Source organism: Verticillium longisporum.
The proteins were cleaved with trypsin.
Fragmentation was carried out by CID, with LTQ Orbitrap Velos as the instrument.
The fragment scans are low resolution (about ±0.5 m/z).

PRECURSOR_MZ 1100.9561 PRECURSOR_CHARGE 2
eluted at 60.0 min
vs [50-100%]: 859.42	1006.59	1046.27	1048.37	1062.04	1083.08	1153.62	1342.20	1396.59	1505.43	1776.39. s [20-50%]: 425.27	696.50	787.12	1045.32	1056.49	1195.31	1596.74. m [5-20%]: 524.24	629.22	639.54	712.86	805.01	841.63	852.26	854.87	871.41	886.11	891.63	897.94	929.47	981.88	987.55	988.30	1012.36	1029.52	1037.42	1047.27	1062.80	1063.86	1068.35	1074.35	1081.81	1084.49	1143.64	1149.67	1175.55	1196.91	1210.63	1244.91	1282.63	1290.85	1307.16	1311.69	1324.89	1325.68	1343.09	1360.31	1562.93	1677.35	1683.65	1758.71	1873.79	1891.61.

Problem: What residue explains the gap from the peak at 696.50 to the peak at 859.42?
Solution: The residue mass of tyrosine (Y) is 163.06, which matches the gap of 162.92.

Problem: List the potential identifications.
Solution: C(pyrocam)EASSSSLNEFFYGDVDYK
Confidence in the match: 0.85
Alternative assignments: none

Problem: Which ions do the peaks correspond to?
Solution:
859.42	y7
1153.62	y9
1048.37	b10
1776.39	b16
1396.59	y11
1505.43	b13
1006.59	y8
1195.31	b11
696.50	y6
787.12	b8-H2O
425.27	y3
1596.74	y13
1683.65	y14
988.30	y8-H2O
929.47	y16++
1758.71	b16-H2O
1282.63	y10
886.11	y15++
1891.61	b17
1873.79	b17-H2O
1029.52	y18++
524.24	y4

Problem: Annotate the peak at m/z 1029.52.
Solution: Peak m/z 1029.52 -> y18++: the last 18 residues (EASSSSLNEFFYGDVDYK), charge 2+.

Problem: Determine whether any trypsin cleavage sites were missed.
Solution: No.

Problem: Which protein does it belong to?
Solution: AA1-like domain-containing protein (BN1708_007428, A0A0G4M056), residues 78 to 96.

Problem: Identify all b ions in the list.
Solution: b10, b11, b13, b16 and b17.